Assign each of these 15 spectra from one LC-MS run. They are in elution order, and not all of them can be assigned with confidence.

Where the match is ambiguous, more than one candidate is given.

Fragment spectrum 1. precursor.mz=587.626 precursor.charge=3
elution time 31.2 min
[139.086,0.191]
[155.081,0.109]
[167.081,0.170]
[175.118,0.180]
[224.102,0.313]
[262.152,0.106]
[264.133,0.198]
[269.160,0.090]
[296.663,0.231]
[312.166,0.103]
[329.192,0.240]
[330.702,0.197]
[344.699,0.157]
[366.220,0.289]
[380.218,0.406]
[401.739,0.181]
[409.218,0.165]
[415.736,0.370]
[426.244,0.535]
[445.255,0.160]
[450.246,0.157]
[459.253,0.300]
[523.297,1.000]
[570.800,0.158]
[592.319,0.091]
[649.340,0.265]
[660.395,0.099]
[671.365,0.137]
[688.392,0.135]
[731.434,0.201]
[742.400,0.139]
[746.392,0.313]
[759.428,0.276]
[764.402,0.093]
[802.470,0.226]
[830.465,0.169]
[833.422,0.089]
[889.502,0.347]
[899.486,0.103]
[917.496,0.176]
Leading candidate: (+229.16)-RGSSAAASPGS(+79.97)PPPGR [99%]
Calculated mass: 1759.8570 Da
Organism: Homo sapiens
Ion assignments: y5 at 523.297; y4 at 426.244; b6 2+ at 380.218; b7 2+ at 415.736; a8 at 889.502; y8-H3PO4 at 746.392; b8 2+ at 459.253; b6 at 759.428; y7-H3PO4 at 649.340; y3 at 329.192; y6-H3PO4 2+ at 296.663; a7 at 802.470; a6 at 731.434; y1 at 175.118; b8 at 917.496; b7 at 830.465; y4-NH3 at 409.218; b11-H3PO4 2+ at 570.800; b8-H2O 2+ at 450.246; b5 2+ at 344.699; b6-NH3 at 742.400; b5-NH3 at 671.365; b5 at 688.392; internal-PG at 155.081; y5 2+ at 262.152; y3-NH3 at 312.166; b8-H2O at 899.486; a5 at 660.395; y6-H3PO4 at 592.319; y9-H3PO4 at 833.422

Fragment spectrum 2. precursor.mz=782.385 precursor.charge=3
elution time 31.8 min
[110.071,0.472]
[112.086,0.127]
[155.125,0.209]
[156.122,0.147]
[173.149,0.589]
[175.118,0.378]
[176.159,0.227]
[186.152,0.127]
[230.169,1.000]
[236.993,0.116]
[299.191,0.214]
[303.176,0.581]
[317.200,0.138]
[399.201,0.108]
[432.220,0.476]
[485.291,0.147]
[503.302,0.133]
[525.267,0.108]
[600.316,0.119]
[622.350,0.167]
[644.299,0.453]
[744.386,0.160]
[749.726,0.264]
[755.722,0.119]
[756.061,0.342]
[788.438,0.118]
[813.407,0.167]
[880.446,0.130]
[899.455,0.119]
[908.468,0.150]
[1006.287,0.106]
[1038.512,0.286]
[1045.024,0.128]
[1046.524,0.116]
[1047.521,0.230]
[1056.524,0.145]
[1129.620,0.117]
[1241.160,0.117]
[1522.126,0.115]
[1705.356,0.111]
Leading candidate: (+229.16)-SVS(+79.97)HGSNHTQK(+229.16)PDEQR [65%] / (+229.16)-SVSHGS(+79.97)NHTQK(+229.16)PDEQR [15%] / (+229.16)-S(+79.97)VSHGSNHTQK(+229.16)PDEQR [10%] / (+229.16)-SVSHGSNHT(+79.97)QK(+229.16)PDEQR [10%]
Organism: Homo sapiens
Ion assignments (top candidate): intact tag at 230.169; y2 at 303.176; y3 at 432.220; imm(H) at 110.071; y5 at 644.299; y1 at 175.118; parent-H3PO4 3+ at 749.726; b4-H3PO4 at 622.350; y12 2+ at 813.407; b13-H3PO4 2+ at 908.468; b3-H3PO4 at 485.291; b1 at 317.200; b7-H3PO4 at 880.446; imm(R-NH3) at 112.086; y7 at 1129.620

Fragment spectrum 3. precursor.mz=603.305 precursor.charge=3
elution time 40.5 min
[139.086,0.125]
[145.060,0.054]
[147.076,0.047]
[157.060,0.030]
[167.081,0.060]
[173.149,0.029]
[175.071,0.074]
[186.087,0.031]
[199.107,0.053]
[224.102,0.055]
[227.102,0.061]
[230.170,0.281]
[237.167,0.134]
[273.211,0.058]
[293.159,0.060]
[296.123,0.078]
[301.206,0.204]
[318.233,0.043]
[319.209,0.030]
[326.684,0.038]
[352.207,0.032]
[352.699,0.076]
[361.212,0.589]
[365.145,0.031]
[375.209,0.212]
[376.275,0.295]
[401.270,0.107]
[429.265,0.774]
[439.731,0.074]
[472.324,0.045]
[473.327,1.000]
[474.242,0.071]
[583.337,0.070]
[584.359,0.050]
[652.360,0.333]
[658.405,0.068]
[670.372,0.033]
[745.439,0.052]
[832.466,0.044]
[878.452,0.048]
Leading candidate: (+229.16)-AQPGS(+79.97)PESSGQPK(+229.16) [99%]
Calculated mass: 1806.8919 Da
Organism: Homo sapiens
Ion assignments: y2 at 473.327; b2 at 429.265; b5-H3PO4 at 652.360; y1 at 376.275; intact tag at 230.170; b1 at 301.206; y2 2+ at 237.167; a2 at 401.270; internal-SS at 175.071; b4 at 583.337; y4 at 658.405; internal-PE at 227.102; a1 at 273.211; internal-SG at 145.060; internal-PE-CO at 199.107; y5 at 745.439; y3-NH3 at 584.359; b7-H3PO4 at 878.452; internal-SS-CO at 147.076; y6 at 832.466; internal-GQ at 186.087; internal-SS-H2O at 157.060

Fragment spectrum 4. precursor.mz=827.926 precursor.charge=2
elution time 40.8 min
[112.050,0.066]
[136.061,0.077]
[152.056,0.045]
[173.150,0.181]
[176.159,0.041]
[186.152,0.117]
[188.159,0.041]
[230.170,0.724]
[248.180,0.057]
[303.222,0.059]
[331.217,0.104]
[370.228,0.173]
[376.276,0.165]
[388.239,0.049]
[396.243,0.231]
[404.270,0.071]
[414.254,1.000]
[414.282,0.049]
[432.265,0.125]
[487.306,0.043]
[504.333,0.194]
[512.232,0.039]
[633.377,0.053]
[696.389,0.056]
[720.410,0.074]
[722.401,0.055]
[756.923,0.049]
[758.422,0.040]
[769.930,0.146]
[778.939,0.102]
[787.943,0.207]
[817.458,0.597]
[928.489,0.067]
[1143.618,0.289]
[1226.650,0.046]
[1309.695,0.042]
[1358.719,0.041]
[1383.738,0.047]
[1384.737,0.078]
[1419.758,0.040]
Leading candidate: (+229.16)-TT(+79.97)PTQPSEQK(+229.16) [95%]
Calculated mass: 1653.8381 Da
Organism: Homo sapiens
Ion assignments: b2-H3PO4 at 414.254; intact tag at 230.170; y5 at 817.458; y8 at 1143.618; y2 at 504.333; y1 at 376.276; b1 at 331.217; parent-H3PO4 2+ at 778.939; y4 at 720.410; y6-NH3 at 928.489; a1 at 303.222; y3 at 633.377; y9-H3PO4 at 1226.650; y2-NH3 at 487.306; b2 at 512.232

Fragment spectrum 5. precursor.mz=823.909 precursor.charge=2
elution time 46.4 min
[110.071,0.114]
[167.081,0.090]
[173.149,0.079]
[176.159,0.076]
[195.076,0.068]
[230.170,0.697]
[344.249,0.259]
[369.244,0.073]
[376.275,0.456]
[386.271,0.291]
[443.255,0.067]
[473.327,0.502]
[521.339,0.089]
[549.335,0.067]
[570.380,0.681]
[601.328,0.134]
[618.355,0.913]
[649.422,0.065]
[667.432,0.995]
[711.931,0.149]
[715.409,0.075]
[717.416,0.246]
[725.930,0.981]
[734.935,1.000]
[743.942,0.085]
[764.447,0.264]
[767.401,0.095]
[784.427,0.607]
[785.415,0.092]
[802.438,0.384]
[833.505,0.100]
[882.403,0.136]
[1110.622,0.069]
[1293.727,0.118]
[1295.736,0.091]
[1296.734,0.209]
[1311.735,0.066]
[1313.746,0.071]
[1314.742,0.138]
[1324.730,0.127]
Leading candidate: (+229.16)-RYS(+79.97)PS(+79.97)PPPK(+229.16) [99%]
Calculated mass: 1645.8036 Da
Organism: Homo sapiens
Ion assignments: y4 at 667.432; b3-H3PO4 at 618.355; intact tag at 230.170; y3 at 570.380; y2 at 473.327; y1 at 376.275; b1 at 386.271; b5-H3PO4 at 882.403; y6-H3PO4 at 833.505; a2 at 521.339; b4-H3PO4 at 715.409; b2 at 549.335; y4-H2O at 649.422

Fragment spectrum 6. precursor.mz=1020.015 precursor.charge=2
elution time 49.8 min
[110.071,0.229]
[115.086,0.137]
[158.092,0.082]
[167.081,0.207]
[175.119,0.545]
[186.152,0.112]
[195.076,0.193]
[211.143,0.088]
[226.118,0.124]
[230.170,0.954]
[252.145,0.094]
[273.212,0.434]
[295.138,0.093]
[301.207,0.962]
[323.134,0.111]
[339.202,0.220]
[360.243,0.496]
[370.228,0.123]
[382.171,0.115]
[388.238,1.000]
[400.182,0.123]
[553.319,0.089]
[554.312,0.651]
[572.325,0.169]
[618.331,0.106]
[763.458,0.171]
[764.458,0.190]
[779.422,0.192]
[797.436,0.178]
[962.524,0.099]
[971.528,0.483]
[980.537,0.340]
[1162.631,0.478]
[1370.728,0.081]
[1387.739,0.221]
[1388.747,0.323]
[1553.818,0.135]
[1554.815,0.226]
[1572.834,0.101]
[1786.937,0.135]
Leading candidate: (+229.16)-ASPS(+79.97)PQPSSQPLQIHR [90%]
Calculated mass: 2038.0200 Da
Organism: Homo sapiens
Ion assignments: b2 at 388.238; b1 at 301.207; intact tag at 230.170; b4-H3PO4 at 554.312; y1 at 175.119; a2 at 360.243; y10 at 1162.631; a1 at 273.212; y12 iso1 at 1388.747; imm(H) at 110.071; y14-H3PO4 iso1 at 1554.815; y12 at 1387.739; internal-QPL at 339.202; b6-H3PO4 at 779.422; y6 at 763.458; y14-H3PO4 at 1553.818; internal-PQ at 226.118; internal-QPSS at 400.182; b2-H2O at 370.228; y4 at 553.319; internal-PL at 211.143; y1-NH3 at 158.092

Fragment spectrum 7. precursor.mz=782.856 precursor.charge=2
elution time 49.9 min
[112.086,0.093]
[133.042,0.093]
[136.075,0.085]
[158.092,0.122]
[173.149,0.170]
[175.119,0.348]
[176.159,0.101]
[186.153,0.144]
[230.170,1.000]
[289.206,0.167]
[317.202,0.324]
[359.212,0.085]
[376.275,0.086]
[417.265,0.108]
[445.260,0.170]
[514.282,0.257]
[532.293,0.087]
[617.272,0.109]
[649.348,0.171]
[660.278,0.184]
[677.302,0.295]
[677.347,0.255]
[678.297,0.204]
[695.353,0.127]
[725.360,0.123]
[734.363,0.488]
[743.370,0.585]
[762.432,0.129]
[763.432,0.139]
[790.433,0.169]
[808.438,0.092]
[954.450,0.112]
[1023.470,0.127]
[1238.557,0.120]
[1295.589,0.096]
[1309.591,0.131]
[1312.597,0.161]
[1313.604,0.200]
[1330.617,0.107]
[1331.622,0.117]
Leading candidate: (+229.16)-SQS(+79.97)YIPTSGC(+57.02)R [60%] / (+229.16)-SQSYIPT(+79.97)SGC(+57.02)R [20%] / (+229.16)-SQSYIPTS(+79.97)GC(+57.02)R [15%]
Organism: Homo sapiens
Ion assignments (top candidate): intact tag at 230.170; y1 at 175.119; b1 at 317.202; y6 at 677.302; b3-H3PO4 at 514.282; b4-H3PO4 at 677.347; y6-NH3 at 660.278; b2 at 445.260; b5-H3PO4 at 790.433; a1 at 289.206; y1-NH3 at 158.092; a2 at 417.265; imm(R-NH3) at 112.086; imm(C(cam)) at 133.042; imm(Y) at 136.075

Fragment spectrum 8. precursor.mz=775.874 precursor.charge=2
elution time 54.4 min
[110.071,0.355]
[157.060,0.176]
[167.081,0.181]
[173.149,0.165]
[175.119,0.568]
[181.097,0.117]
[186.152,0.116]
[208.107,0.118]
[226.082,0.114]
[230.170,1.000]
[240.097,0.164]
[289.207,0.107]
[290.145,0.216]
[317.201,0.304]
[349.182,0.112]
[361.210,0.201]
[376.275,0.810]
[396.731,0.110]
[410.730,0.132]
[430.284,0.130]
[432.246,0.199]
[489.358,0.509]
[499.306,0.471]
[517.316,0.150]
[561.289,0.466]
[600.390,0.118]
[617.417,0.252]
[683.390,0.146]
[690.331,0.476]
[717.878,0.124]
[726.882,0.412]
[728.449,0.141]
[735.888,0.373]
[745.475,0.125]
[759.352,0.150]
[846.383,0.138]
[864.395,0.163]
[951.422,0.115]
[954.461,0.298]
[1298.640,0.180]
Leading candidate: (+229.16)-SLS(+79.97)PSHLTEDR [80%] / (+229.16)-SLSPS(+79.97)HLTEDR [15%]
Organism: Homo sapiens
Ion assignments (top candidate): intact tag at 230.170; y1 at 175.119; b3-H3PO4 at 499.306; parent-H3PO4 2+ at 726.882; imm(H) at 110.071; b1 at 317.201; y8 at 954.461; y2 at 290.145; b5-H3PO4 at 683.390; b6-H3PO4 2+ at 410.730; b2 at 430.284; a1 at 289.207

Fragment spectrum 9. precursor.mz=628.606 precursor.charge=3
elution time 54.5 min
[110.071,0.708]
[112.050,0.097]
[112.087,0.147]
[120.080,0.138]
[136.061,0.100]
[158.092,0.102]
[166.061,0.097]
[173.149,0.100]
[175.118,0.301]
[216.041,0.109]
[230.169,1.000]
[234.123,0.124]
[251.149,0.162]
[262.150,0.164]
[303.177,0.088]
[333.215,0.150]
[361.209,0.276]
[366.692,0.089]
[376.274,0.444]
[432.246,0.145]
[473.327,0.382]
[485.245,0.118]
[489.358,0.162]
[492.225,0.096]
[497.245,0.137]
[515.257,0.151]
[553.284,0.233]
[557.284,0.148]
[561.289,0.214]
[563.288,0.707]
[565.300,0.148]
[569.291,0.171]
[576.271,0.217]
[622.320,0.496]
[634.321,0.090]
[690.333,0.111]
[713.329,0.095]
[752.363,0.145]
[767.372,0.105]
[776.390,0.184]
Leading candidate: (+229.16)-MFGGPGTAS(+79.97)RPSS(+79.97)SR [40%] / (+229.16)-MFGGPGTAS(+79.97)RPS(+79.97)SSR [20%] / (+229.16)-MFGGPGT(+79.97)ASRPSS(+79.97)SR [15%] / (+229.16)-MFGGPGT(+79.97)ASRPS(+79.97)SSR [10%] / other [15%]
Organism: Homo sapiens
Ion assignments (top candidate): intact tag at 230.169; b4 at 622.320; y1 at 175.118; b1 at 361.209; b6 at 776.390; y2 at 262.150; y5-H3PO4 at 515.257; a1 at 333.215; b3 at 565.300; imm(R-NH3) at 112.087; imm(F) at 120.080; y1-NH3 at 158.092

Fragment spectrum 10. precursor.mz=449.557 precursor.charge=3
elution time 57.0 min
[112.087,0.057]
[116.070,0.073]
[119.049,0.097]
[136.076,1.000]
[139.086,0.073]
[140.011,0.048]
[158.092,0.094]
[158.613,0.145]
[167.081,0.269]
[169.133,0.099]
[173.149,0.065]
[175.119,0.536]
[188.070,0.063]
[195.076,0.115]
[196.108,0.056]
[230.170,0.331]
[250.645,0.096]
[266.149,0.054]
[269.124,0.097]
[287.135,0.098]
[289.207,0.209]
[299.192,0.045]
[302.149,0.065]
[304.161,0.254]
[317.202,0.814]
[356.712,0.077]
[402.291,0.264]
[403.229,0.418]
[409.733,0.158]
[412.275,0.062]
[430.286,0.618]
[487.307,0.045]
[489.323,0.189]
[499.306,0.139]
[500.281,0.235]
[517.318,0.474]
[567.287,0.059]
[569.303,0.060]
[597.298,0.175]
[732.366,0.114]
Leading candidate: (+229.16)-SLSYS(+79.97)PVER [99%]
Calculated mass: 1345.6482 Da
Organism: Homo sapiens
Ion assignments: imm(Y) at 136.076; b1 at 317.202; b2 at 430.286; y1 at 175.119; b3 at 517.318; y3 at 403.229; intact tag at 230.170; a2 at 402.291; y2 at 304.161; y4 at 500.281; a1 at 289.207; a3 at 489.323; b3-H2O at 499.306; y6-H3PO4 at 732.366; y2-NH3 at 287.135; y4 2+ at 250.645; y1-NH3 at 158.092; b2-H2O at 412.275; y5-H3PO4 at 569.303; imm(R-NH3) at 112.087

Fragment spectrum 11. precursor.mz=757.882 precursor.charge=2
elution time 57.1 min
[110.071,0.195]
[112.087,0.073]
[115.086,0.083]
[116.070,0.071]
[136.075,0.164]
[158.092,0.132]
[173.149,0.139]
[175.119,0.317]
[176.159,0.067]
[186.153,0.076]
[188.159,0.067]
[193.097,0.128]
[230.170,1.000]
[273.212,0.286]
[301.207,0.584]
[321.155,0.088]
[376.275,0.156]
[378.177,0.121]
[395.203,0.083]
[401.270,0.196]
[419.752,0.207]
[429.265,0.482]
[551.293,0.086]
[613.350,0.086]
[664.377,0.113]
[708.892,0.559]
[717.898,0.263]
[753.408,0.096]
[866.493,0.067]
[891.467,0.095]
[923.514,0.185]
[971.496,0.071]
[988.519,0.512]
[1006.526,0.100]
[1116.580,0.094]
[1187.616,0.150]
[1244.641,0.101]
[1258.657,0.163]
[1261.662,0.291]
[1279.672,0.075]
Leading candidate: (+229.16)-AQPSAS(+79.97)LGVGYR [95%]
Calculated mass: 1513.7493 Da
Organism: Homo sapiens
Ion assignments: intact tag at 230.170; b1 at 301.207; parent-H3PO4 2+ at 708.892; y10-H3PO4 at 988.519; b2 at 429.265; y1 at 175.119; a1 at 273.212; a2 at 401.270; b8-H3PO4 at 923.514; imm(Y) at 136.075; y1-NH3 at 158.092; y3-NH3 at 378.177; y6 at 664.377; b6-H3PO4 at 753.408; y9-H3PO4 at 891.467; y11-H3PO4 at 1116.580; y2-NH3 at 321.155; b4 at 613.350; y5 at 551.293; y3 at 395.203; imm(R-NH3) at 112.087; b7-H3PO4 at 866.493

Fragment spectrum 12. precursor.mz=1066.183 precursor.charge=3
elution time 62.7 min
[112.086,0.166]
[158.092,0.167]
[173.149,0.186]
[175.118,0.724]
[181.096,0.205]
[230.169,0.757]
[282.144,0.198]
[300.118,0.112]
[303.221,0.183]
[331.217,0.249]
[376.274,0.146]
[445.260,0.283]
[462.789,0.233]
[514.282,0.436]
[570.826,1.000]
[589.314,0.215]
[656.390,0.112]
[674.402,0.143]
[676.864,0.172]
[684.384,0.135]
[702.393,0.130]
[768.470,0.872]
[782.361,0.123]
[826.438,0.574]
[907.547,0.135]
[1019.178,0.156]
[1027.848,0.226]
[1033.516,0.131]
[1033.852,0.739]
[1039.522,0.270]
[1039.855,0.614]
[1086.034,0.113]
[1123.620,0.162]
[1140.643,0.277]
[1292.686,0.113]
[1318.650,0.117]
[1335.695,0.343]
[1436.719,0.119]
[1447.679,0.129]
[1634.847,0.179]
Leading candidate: (+229.16)-TNS(+79.97)GISSASGGSTEPTTPDSERPAQALLR [45%] / (+229.16)-TNSGIS(+79.97)SASGGSTEPTTPDSERPAQALLR [25%] / (+229.16)-TNSGISS(+79.97)ASGGSTEPTTPDSERPAQALLR [15%] / other [15%]
Organism: Homo sapiens
Ion assignments (top candidate): y10 2+ at 570.826; y7 at 768.470; intact tag at 230.169; y1 at 175.118; y15 2+ at 826.438; b3-H3PO4 at 514.282; y12-NH3 at 1335.695; b2 at 445.260; y10 at 1140.643; b1 at 331.217; y8 2+ at 462.789; a1 at 303.221; y15-NH3 at 1634.847; y12 2+ at 676.864; y1-NH3 at 158.092; imm(R-NH3) at 112.086; y10-NH3 at 1123.620; y8-NH3 at 907.547; b5-H3PO4 at 684.384; parent-H3PO4 3+ at 1033.516; b14-H3PO4 at 1447.679; b5 at 782.361; b13-H3PO4 at 1318.650; internal-PDS at 300.118

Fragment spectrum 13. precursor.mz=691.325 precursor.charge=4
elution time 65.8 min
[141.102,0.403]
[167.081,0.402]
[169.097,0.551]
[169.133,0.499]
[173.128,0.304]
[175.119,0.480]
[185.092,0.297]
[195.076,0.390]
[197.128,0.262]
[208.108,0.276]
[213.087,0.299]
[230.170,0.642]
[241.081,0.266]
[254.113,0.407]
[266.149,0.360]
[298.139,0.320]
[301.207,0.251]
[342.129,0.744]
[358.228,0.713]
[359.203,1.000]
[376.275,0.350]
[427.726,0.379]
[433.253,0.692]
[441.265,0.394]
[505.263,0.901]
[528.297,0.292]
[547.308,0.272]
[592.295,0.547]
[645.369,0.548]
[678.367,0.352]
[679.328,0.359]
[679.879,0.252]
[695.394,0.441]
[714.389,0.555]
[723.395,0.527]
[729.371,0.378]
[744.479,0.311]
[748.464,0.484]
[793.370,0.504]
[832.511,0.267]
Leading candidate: (+229.16)-AGM(+15.99)SSNQSISS(+79.97)PVLDAVPRT(+79.97)PSR [45%] / (+229.16)-AGM(+15.99)SSNQS(+79.97)ISSPVLDAVPRT(+79.97)PSR [35%] / (+229.16)-AGM(+15.99)SSNQSIS(+79.97)SPVLDAVPRT(+79.97)PSR [10%]
Organism: Homo sapiens
Ion assignments (top candidate): y3 at 359.203; b3 at 505.263; b2 at 358.228; y8-H3PO4 2+ at 433.253; intact tag at 230.170; y12-H3PO4 2+ at 645.369; b4 at 592.295; b6 at 793.370; y1 at 175.119; y6-H3PO4 at 695.394; b3-CH4SO at 441.265; b6-CH4SO at 729.371; b5 at 679.328; b4-CH4SO at 528.297; y10-H3PO4 2+ at 547.308; b1 at 301.207

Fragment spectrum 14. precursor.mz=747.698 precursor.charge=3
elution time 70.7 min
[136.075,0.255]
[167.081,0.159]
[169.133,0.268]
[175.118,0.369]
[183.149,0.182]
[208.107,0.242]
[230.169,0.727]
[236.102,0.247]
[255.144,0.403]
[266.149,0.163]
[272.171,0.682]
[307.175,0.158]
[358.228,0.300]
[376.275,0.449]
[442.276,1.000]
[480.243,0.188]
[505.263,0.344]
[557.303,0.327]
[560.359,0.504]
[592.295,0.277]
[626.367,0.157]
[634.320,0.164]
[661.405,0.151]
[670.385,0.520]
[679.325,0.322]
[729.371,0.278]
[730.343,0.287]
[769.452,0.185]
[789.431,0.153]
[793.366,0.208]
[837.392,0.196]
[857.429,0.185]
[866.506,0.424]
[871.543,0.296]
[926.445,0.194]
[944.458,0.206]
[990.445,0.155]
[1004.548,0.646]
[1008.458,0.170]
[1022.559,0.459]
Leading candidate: (+229.16)-AGM(+15.99)SSNQSISS(+79.97)PVLDAVPR [85%] / (+229.16)-AGM(+15.99)SSNQSIS(+79.97)SPVLDAVPR [10%]
Calculated mass: 2240.0711 Da
Organism: Homo sapiens
Ion assignments (top candidate): y4 at 442.276; intact tag at 230.169; y2 at 272.171; y6 at 670.385; y10-H3PO4 at 1022.559; y8 at 866.506; y2-NH3 at 255.144; y1 at 175.118; b3 at 505.263; y5 at 557.303; b5 at 679.325; b2 at 358.228; b6-CH4SO at 729.371; b4 at 592.295; b6 at 793.366; b8-CH4SO at 944.458; b7-CH4SO at 857.429; y7 at 769.452; b8 at 1008.458; b8-H2O at 990.445

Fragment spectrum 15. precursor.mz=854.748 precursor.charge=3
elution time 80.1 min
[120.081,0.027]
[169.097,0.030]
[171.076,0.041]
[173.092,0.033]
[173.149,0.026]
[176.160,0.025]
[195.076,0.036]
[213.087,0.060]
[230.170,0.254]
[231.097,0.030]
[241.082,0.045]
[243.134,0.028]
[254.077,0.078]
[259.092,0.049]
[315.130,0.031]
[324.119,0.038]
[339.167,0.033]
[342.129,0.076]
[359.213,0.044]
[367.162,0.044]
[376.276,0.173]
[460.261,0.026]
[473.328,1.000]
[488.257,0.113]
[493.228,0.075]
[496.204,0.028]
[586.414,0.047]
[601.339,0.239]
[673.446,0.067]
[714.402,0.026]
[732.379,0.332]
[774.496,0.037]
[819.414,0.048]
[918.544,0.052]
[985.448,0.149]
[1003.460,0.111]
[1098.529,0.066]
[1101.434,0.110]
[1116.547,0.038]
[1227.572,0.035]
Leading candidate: (+229.16)-EELMSS(+79.97)DLEETAGSTSIPK(+229.16) [90%] / (+229.16)-EELMS(+79.97)SDLEETAGSTSIPK(+229.16) [5%]
Calculated mass: 2561.2225 Da
Organism: Homo sapiens
Ion assignments (top candidate): y2 at 473.328; b4 at 732.379; intact tag at 230.170; b3 at 601.339; y1 at 376.276; b2 at 488.257; b7-H3PO4 at 1003.460; b7 at 1101.434; y4 at 673.446; internal-ET-H2O at 213.087; y7 at 918.544; internal-EE at 259.092; b5 at 819.414; y3 at 586.414; internal-EE-H2O at 241.082; b1 at 359.213; b8-H3PO4 at 1116.547; y5 at 774.496; internal-TA at 173.092; internal-ET at 231.097; internal-EL at 243.134; a2 at 460.261

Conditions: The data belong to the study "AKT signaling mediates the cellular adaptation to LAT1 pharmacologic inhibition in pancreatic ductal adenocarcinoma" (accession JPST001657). The sample was obtained from Homo sapiens. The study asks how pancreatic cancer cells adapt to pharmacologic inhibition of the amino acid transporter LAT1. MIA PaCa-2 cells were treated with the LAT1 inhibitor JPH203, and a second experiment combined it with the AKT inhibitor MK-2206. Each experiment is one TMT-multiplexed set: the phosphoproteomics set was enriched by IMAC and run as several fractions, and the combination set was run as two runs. Digest: trypsin. Instrument | Q Exactive.